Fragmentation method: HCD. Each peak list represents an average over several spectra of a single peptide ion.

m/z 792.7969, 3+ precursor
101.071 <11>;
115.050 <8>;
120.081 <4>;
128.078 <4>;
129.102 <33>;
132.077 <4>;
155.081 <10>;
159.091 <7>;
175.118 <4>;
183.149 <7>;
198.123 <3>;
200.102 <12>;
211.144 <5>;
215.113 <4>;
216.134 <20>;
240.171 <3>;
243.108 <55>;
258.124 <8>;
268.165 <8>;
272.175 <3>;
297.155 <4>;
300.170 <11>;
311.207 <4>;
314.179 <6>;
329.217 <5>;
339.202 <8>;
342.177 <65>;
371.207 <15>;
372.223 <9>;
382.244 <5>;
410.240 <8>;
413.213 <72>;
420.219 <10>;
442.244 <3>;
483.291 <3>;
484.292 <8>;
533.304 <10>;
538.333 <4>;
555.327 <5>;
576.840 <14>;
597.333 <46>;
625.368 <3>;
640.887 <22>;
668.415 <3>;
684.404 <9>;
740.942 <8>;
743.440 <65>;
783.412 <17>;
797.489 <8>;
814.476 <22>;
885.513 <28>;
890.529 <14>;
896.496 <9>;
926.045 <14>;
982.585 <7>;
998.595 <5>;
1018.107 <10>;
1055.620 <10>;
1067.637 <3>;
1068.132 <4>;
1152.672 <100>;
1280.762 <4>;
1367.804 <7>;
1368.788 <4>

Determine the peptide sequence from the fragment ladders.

The precursor's neutral mass is 2375.369 Da, given m/z 792.7969 and charge 3+.

Reading the y ions from the C-terminus, with water plus a proton (19.018) as the start:
y1 175.118: +156.100 = R
y(n) 420.219: +245.101 = maybe M + N; order not shown
y(n) 533.304: +113.085 = L/I
y(n) 743.440: +210.136 = maybe L/I + P; order not shown
y(n) 814.476: +71.036 = A
y(n) 885.513: +71.037 = A
y(n) 998.595: +113.082 = L/I
y(n) 1055.620: +57.025 = G
y(n) 1152.672: +97.052 = P
y(n) 1280.762: +128.090 = K
y(n) 1367.804: +87.042 = S
MH+ exceeds the last y ion by 1008.57, corresponding to a stretch that the mass alone does not identify

b ladder from the N-terminus, baseline proton = 1.007:
b(n) 115.050: +114.043 = tentatively N, or G + G
b(n) 243.108: +128.058 = Q
b(n) 342.177: +99.069 = V
b(n) 413.213: +71.036 = A
b(n) 597.333: +184.120 = maybe A + L/I; order not shown
b(n) 783.412: +186.079 = W
b(n) 896.496: +113.084 = L/I

Across the two ladders, b 896.496 to the complement of y 1367.804: 113.08 = L/I

So far the sequence reads (114.043 Da)QVA(184.120 Da)WLLSKPGLAA(210.136 Da)L(245.101 Da)R, with masses in place of the unread parts. Mass does not tell L from I, so L stands for either.

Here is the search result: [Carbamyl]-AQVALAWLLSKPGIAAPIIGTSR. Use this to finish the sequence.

114.043: [Carbamyl]-A, 114.043 by calculation
184.120: LA, 184.121 by calculation
210.136: PI, 210.137 by calculation
245.101: GTS, 245.101 by calculation
The whole peptide comes to 2375.369 Da, against 2375.369 measured.

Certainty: secure
Peak identities: 175.118 y1 +R, 420.219 y4 +GTS, 533.304 y5 +I, 743.440 y7 +PI, 372.223 y7²⁺, 814.476 y8 +A, 885.513 y9 +A, 998.595 y10 +I, 1055.620 y11 +G, 1152.672 y12 +P, 576.840 y12²⁺, 1280.762 y13 +K, 640.887 y13²⁺, 1367.804 y14 +S, 684.404 y14²⁺, 740.942 y15²⁺ +L, 797.489 y16²⁺ +L, 890.529 y17²⁺ +W, 926.045 y18²⁺ +A, 982.585 y19²⁺ +L, 1018.107 y20²⁺ +A, 1067.637 y21²⁺ +V, 115.050 b1 +[Carbamyl]-A, 243.108 b2 +Q, 342.177 b3 +V, 413.213 b4 +A, 597.333 b6 +LA, 783.412 b7 +W, 896.496 b8 +L, 215.113 a2, 314.179 a3, 155.081 internal-PG, 183.149 internal-PI-CO, 198.123 internal-SK-H2O, 211.144 internal-PI, 216.134 internal-SK, 258.124 internal-AW, 268.165 internal-PGI, 272.175 internal-WL-CO, 300.170 internal-WL, 311.207 internal-LSK-H2O, 329.217 internal-LSK, 339.202 internal-PGIA, 371.207 internal-LAW, 410.240 internal-PGIAA, 442.244 internal-ALAW, 484.292 internal-LAWL, 101.071 Q immonium, 159.091 W immonium, 1068.132 y21²⁺ M+1, 1368.788 y14 M+1